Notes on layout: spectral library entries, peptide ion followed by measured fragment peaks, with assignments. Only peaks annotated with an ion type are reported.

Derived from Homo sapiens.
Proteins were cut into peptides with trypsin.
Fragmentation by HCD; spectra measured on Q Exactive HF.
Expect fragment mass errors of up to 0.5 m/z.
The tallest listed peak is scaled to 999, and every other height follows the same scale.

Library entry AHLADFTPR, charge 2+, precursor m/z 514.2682
157.1[69] = y1-H2O
158.1[165] = y1-NH3
175.2[165] = y1
181.1[264] = a2
209.1[995] = b2
255.1[235] = y2-NH3
272.2[111] = y2
304.3[86] = b3-H2O
322.2[255] = b3
478.8[226] = y8++
502.2[61] = y4-H2O
520.3[532] = y4
635.3[159] = y5
706.3[641] = y6
707.3[61] = y6 M+1
738.4[71] = b7-H2O
819.4[999] = y7
820.4[180] = y7 M+1
Match confidence: confident, 99%

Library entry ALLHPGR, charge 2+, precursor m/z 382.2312
157.2[409] = a2
175.2[283] = y1
185.1[181] = b2
215.2[38] = y2-NH3
232.1[68] = y2
233.8[275] = y4++
311.2[64] = y3-H2O
312.2[184] = y3-NH3
329.2[999] = y3
407.2[29] = a4
448.2[50] = y4-H2O
466.2[331] = y4
467.2[46] = y4 M+1
579.3[287] = y5
580.3[71] = y5 M+1
Match confidence: confident, 99%